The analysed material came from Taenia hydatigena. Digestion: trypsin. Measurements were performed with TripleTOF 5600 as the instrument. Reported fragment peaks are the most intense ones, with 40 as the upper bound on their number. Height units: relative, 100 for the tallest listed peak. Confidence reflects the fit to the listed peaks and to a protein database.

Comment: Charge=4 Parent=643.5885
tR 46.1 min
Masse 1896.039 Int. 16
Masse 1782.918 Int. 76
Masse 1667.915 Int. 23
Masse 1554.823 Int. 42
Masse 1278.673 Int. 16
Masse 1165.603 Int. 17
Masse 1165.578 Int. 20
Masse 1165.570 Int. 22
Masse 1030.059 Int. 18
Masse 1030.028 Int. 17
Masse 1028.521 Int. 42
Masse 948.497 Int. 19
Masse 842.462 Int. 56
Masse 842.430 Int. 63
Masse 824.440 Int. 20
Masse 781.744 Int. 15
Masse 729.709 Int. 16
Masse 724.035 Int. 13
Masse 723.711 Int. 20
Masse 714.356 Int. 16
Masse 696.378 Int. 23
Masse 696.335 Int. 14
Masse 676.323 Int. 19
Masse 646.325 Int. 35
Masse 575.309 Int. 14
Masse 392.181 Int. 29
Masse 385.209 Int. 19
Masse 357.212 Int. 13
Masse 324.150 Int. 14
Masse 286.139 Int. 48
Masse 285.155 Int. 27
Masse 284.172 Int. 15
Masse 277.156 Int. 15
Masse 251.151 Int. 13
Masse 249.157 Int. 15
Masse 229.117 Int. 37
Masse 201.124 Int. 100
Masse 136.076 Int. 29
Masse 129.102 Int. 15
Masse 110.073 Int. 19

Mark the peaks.
* 284.17 = y2 +HK
* 646.33 = y5 +SFQ
* 842.46 = y7 +PV
* 1028.52 = y8 +W
* 1165.58 = y9 +H
* 1278.67 = y10 +I
* 696.38 = y11²⁺ +L
* 1554.82 = y12 +Y
* 1667.92 = y13 +L
* 1782.92 = y14 +D
* 1896.04 = y15 +L
* 948.50 = y15²⁺
* 1030.03 = y16²⁺ +Y
* 729.71 = y17³⁺ +Q
* 781.74 = y19³⁺ +GV
* 229.12 = b2 +DL
* 286.14 = b3 +G
* 385.21 = b4 +V
* 676.32 = b6 +QY
* 129.10 = y1-H2O
* 824.44 = y7-H2O
* 201.12 = a2
* 357.21 = a4
* 285.16 = GVQ internal
* 392.18 = YLD internal
* 110.07 = Imm-H
* 136.08 = Imm-Y

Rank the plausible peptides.
DLGVQYLDLYLIHWPVSFQHK
Est. probability: 99%

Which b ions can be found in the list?
b2, b3, b4 and b6.

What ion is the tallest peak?
m/z 201.124 corresponds to a2, i.e. the first 2 residues (DL), charge 1+, minus CO.

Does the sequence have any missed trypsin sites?
Zero missed sites.